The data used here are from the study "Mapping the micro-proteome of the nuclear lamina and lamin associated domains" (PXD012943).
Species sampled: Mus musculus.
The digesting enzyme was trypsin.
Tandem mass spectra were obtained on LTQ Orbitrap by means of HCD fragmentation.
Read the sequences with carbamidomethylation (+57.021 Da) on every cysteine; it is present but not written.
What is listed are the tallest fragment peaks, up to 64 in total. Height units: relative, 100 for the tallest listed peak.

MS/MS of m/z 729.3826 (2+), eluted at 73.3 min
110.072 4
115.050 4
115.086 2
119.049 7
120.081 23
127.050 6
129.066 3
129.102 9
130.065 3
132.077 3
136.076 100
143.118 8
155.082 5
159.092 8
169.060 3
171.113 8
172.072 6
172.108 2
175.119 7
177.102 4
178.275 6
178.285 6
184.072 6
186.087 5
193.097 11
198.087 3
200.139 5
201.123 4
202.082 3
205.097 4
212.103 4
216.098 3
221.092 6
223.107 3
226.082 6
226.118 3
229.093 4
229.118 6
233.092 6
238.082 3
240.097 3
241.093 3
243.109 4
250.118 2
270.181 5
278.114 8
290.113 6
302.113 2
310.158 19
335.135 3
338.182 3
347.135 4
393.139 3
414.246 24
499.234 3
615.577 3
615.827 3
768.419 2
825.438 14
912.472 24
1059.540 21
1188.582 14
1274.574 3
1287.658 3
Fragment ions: Imm-F = 120.081; a2 = 143.118; b2 = 171.113; y1 = 175.119; b3 = 270.181; y4 = 414.246; SGK[Biotin] internal = 499.234; y5 = 768.419; y6 = 825.438; y7 = 912.472; y8 = 1059.540; y9 = 1188.582; y10 = 1287.658
Call: GIVEFSGK[Biotin]PAAR
Chance of being right: 0.90
Mods: biotinylation on K8; Monoisotopic mass: 1456.7497 Da; Precursor error: +0.7 ppm; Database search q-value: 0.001; Species: Mus musculus